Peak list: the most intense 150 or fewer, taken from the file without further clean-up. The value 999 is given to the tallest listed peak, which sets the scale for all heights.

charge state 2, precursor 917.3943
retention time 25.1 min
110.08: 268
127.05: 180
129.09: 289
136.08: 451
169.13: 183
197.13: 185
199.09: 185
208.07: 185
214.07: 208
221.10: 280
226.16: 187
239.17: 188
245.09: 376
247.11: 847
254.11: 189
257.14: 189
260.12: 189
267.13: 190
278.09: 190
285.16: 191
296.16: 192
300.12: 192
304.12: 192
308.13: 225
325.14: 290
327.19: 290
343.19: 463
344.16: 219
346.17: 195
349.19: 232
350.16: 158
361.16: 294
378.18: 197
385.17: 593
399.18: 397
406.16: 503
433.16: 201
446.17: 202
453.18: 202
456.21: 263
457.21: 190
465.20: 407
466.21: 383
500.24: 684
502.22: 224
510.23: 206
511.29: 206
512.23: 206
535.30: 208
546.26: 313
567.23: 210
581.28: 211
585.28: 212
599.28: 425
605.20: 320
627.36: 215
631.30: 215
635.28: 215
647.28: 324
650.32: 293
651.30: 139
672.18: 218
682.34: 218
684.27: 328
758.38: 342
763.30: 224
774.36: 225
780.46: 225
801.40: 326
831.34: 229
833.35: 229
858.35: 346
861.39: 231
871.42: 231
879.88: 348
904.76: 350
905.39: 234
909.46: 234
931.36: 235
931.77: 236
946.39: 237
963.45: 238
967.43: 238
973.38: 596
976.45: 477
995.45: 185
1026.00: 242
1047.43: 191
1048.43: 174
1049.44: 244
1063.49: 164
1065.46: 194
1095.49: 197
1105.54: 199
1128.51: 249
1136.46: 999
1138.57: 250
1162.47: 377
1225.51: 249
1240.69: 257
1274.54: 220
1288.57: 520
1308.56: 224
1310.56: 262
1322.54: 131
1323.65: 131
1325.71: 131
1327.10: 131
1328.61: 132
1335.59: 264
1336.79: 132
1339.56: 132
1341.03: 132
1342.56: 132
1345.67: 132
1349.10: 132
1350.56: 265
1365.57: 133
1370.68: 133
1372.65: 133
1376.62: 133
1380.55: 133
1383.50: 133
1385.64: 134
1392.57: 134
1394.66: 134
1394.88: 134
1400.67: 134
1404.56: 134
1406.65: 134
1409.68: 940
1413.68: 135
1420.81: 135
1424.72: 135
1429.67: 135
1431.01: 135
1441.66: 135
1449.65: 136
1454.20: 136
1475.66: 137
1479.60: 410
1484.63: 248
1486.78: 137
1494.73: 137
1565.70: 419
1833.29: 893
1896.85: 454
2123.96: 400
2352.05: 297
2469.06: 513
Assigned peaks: 399.18 y3 +HWG, 858.35 y7, 973.38 y8 +D, 1136.46 y9 +Y, 1350.56 y11 +DV, 1479.60 y12 +E, 197.13 b2 +VP, 599.28 b6, 861.39 b8 +VY, 976.45 b9 +D, 879.88 b15++, 510.23 y4-H2O, 581.28 b6-H2O, 1288.57 b12-H2O, 169.13 a2
Top hit: VPSAEDVYDCQVEHWG
Assignment confidence: confident
Elemental formula: C80H112N20O28S
Error: +3.5 ppm
Matched intensity: 15%
Bonds covered: 9 of 15
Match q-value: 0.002
Protein match: HLA class II histocompatibility antigen, DO alpha chain (HLA-DOA, P06340)
Observed mass: 1832.774 Da
Order not shown by the fragments: V1-P2, S3-A4, C10-E13, H14-W15

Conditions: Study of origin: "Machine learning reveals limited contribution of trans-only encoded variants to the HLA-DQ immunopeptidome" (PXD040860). Organism of origin: Homo sapiens. The sample: run type: fraction series; strain: IHW09093; material: HLA-homozygous B lymphoblastoid cells; medium: RPMI with 15% fetal bovine serum and sodium pyruvate; extract: HLA-DQ-bound peptides (SPVL3 antibody affinity eluate); fraction: RP-HPLC fraction 22. The peptides were analyzed without enzymatic digestion. Acquired on TripleTOF 5600.